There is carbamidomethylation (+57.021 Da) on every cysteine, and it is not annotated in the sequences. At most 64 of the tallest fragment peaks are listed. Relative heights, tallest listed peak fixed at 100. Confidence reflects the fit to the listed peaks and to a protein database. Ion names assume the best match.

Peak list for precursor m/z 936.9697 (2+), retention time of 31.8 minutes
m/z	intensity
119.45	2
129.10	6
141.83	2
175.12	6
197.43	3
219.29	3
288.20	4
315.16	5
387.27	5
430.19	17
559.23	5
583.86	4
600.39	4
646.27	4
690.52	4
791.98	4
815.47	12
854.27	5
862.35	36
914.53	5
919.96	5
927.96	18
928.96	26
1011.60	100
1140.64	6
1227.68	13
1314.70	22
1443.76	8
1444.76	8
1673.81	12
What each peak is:
175.12 → y1
288.20 → y2
387.27 → y3
600.39 → y5
815.47 → y7
914.53 → y8
1011.60 → y9
1140.64 → y10
1227.68 → y11
1314.70 → y12
1443.76 → y13
1673.81 → y15
315.16 → b3
430.19 → b4
559.23 → b5
646.27 → b6
862.35 → b8
927.96 → precursor-18^2+
1444.76 → y13 isotope
Call: KADDESSEPVNTNVVLR
Confidence: confident, 99%
Lower-ranked matches: none close
Mods: none
Calculated monoisotopic mass: 1871.9225 Da
Explained intensity: 82%
Protein match: Neuronal acetylcholine receptor subunit alpha-9 (CHRNA9, Q9UGM1)
Neutral mass: 1871.925 Da

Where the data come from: Species: Homo sapiens. Frag. method: HCD.